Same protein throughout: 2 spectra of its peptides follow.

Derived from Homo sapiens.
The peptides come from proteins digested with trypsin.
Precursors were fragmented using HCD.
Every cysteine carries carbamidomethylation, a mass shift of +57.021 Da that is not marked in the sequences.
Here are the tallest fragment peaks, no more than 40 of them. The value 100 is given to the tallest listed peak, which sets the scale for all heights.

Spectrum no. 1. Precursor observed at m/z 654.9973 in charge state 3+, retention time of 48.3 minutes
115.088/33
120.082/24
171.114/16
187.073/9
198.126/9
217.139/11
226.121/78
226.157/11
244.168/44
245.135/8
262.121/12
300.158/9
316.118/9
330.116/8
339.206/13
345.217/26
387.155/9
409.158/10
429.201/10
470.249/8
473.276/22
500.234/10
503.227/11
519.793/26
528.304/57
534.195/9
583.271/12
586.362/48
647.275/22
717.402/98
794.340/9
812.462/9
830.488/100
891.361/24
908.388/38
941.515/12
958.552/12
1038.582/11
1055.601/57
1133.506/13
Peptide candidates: {"IGEEAM(ox)FNPQLMIQTPK": "99%"}
Assigned peaks: y7 at 830.488, y6 at 717.402, PQ internal at 226.121, y9^2 at 528.304, y9 at 1055.601, y5 at 586.362, y2 at 244.168, b8 at 908.388, y3 at 345.217, y9-NH3^2 at 519.793, b8-NH3 at 891.361, immonium F at 120.082, b6 at 647.275, y4 at 473.276, b2 at 171.114, b10 at 1133.506, PQL internal at 339.206, y8 at 958.552, y8-NH3 at 941.515, FN internal at 262.121, LM-CO internal at 217.139, y9-NH3 at 1038.582, y2-H2O at 226.157, M(ox)FN internal at 409.158, b4 at 429.201, b5 at 500.234, GE internal at 187.073, PQ-CO internal at 198.126, b3 at 300.158, GEEA internal at 387.155, GEE internal at 316.118, b7 at 794.340, LM internal at 245.135, PQLM internal at 470.249

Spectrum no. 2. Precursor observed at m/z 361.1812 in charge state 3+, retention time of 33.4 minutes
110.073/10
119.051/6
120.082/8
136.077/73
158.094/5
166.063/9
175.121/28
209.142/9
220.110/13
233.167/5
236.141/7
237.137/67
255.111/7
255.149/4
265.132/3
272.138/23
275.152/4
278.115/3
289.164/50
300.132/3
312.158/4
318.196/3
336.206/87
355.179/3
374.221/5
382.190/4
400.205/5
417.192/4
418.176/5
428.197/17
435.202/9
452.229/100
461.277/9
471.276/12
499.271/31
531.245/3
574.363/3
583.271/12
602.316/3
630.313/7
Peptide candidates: {"VHVYMYNR": "99%"}
Assigned peaks: y3 at 452.229, b3 at 336.206, immonium Y at 136.077, b2 at 237.137, y2 at 289.164, b4 at 499.271, y1 at 175.121, y2-NH3 at 272.138, y4 at 583.271, a4 at 471.276, immonium H at 110.073, y3-NH3 at 435.202, a2 at 209.142, b5 at 630.313, y1-NH3 at 158.094, prec-H2O^3 at 355.179, YN internal at 278.115, HVYM internal at 531.245, b3-H2O at 318.196, a5 at 602.316

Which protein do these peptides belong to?
Protein patched homolog 1 (PTCH1, Q13635).

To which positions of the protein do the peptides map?
IGEEAMFNPQLMIQTPK (147-163), VHVYMYNR (188-195).

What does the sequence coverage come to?
Sequence coverage is 2% (25 of 1447 residues).